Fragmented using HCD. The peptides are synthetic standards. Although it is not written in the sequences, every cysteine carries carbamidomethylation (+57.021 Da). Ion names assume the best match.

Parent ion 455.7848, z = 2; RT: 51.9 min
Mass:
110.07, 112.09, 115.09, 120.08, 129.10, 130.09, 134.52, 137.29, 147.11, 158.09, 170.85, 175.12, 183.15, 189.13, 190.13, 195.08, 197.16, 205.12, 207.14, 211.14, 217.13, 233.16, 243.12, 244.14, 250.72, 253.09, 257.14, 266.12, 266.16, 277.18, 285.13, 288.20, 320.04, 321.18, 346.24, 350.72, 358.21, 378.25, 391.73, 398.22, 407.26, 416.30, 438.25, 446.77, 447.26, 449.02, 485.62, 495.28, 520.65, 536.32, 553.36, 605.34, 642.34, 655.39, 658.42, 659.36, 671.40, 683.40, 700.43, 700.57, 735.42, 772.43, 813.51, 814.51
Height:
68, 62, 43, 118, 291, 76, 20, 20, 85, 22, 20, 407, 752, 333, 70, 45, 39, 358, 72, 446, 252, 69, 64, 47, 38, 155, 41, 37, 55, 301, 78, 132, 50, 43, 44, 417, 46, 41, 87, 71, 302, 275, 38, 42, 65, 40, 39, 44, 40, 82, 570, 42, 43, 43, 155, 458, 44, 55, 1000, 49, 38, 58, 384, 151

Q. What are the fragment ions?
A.
  175.12 y1
  288.20 y2
  416.30 y3
  553.36 y4
  277.18 y4++
  700.43 y5
  350.72 y5++
  813.51 y6
  407.26 y6++
  211.14 b2
  358.21 b3
  158.09 y1-NH3
  536.32 y4-NH3
  683.40 y5-NH3
  183.15 a2
  266.16 int HK
  285.13 int FH
  398.22 int LFH
  110.07 Imm-H
  112.09 Imm-R-NH3
  120.08 Imm-F

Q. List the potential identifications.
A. PLFHKLR, 0.99

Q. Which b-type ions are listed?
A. b2 and b3.

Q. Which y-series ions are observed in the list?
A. y1, y2, y3, y4, y5 and y6.